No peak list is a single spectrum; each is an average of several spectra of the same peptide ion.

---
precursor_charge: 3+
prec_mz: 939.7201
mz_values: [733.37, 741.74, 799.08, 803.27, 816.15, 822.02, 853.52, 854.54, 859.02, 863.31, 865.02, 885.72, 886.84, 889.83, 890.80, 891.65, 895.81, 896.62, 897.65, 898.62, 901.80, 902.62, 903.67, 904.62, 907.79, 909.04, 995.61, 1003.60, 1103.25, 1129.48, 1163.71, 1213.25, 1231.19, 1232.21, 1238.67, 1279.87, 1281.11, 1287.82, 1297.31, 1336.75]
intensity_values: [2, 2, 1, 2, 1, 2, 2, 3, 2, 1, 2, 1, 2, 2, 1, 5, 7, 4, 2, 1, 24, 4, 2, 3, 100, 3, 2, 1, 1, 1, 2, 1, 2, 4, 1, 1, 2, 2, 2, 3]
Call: unassigned

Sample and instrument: Sample source (organism): Plasmodium falciparum. Fragmentation = CID. Fragment tolerance: 0.5 m/z.